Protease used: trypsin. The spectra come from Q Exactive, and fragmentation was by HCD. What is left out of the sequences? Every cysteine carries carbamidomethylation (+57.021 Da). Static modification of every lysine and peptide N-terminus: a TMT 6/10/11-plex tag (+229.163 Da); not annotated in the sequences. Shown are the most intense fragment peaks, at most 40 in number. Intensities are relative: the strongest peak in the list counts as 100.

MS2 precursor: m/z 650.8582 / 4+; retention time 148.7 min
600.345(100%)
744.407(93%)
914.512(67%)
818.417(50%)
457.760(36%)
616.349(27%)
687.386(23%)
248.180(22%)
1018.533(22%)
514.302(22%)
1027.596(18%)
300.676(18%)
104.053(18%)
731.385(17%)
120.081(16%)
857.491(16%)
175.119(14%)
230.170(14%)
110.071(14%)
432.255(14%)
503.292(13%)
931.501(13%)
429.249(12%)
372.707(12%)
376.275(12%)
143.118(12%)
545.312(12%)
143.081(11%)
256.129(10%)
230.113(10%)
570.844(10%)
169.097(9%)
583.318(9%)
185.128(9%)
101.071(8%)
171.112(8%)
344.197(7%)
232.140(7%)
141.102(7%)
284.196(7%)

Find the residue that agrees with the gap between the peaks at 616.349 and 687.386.
The distance between the peaks is 71.037, which fits the residue mass of alanine (A), 71.037.

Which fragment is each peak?
175.119 y(1) +R
232.140 y(2) +G
432.255 y(4) +SL
503.292 y(5) +A
600.345 y(6) +P
300.676 y(6)^2
731.385 y(7) +M
818.417 y(8) +S
931.501 y(9) +L
1018.533 y(10) +S
545.312 b(3) +DLS
616.349 b(4) +A
687.386 b(5) +A
744.407 b(6) +G
857.491 b(7) +I
914.512 b(8) +G
1027.596 b(9) +L
583.318 y(6)-NH3
141.102 internal-PA-CO
143.081 internal-AA
143.118 internal-GI-CO
169.097 internal-PA
171.112 internal-GI
185.128 internal-LA
230.113 internal-TQ
256.129 internal-PAS
284.196 internal-IGL
101.071 imm. Q
104.053 imm. M
230.170 cleaved tag

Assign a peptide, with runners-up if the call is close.
DLSAAGIGLLAAATQSLSMPASLGR - probable

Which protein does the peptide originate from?
Matrin-3 (Matr3, Q8K310), residues 20 to 44; it is shared, with other genes numbering 1.

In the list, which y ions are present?
y1, y2, y4, y5, y6, y7, y8, y9 and y10.

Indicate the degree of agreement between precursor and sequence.
From the calculated m/z, 650.8624, an error of -6.5 ppm follows.